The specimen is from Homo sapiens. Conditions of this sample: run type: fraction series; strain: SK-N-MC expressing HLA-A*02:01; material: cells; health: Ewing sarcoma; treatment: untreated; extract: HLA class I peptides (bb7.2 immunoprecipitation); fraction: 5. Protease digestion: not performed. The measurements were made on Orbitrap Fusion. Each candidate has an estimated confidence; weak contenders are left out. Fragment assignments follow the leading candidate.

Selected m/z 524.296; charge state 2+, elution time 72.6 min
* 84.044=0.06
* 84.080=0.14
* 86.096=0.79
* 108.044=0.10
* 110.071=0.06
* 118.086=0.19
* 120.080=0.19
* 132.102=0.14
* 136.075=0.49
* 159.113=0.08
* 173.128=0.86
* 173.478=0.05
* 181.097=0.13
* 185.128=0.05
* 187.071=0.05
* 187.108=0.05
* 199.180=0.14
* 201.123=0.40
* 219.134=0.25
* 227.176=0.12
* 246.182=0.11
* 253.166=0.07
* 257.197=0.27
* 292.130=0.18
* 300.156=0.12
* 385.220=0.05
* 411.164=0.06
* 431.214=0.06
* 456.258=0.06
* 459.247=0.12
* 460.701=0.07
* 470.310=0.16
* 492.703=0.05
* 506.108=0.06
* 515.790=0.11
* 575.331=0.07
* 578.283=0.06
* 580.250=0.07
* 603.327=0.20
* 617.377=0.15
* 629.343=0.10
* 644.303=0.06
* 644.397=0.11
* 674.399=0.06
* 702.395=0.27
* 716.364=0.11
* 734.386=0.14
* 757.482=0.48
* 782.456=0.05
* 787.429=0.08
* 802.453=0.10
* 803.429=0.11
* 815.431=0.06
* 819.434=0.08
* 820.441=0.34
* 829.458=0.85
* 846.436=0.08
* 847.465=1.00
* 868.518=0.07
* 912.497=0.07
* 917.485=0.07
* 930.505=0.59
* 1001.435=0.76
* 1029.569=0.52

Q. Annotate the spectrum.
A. 86.10 L/I immonium; 118.09 y1; 120.08 F immonium; 173.13 a2; 199.18 int(II-CO); 201.12 b2; 219.13 y2; 227.18 int(II); 431.21 y4; 470.31 b4; 578.28 y5; 617.38 b5; 734.39 y6; 829.46 b7; 847.47 y7; 912.50 b8-H2O; 930.51 b8

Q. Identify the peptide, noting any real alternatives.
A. SIIRFPDTV
Certainty: 99%
Could also be: nothing close

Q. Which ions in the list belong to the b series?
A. b2, b4, b5, b7 and b8.

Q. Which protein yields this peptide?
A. BOS complex subunit NOMO1 (NOMO1, Q15155), residues 415 to 423 (other genes whose proteins hold it: 2).